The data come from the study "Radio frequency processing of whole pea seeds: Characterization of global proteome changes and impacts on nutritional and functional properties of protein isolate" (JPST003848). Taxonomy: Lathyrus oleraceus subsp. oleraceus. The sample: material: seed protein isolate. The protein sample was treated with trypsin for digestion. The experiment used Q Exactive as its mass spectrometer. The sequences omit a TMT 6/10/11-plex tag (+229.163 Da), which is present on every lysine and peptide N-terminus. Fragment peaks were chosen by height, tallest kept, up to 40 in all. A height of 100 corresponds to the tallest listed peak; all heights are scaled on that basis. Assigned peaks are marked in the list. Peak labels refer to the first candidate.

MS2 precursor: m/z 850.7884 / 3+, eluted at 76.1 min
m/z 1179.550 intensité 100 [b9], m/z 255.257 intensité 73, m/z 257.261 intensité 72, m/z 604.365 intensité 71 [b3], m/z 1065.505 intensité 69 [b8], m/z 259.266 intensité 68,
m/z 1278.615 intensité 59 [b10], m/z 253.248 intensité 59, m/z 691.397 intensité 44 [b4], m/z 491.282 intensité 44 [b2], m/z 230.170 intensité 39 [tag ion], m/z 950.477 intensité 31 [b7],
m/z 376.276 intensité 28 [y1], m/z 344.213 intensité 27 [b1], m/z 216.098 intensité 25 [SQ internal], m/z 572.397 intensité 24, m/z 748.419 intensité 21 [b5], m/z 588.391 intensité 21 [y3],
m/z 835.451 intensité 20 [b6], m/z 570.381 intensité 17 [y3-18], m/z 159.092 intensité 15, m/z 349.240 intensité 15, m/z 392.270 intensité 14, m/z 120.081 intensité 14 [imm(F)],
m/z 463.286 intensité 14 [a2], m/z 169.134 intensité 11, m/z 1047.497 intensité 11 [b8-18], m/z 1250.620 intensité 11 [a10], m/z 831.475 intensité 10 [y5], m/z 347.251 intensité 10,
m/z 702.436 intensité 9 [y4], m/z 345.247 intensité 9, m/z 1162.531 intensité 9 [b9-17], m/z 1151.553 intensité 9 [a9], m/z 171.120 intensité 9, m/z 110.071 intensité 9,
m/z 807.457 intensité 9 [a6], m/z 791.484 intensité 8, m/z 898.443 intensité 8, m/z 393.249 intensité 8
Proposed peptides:
  NFLSGSDDNVISQIENP(ox)VK, 0.75
  another sequence or form, 0.25
Observed mass: 2549.343 Da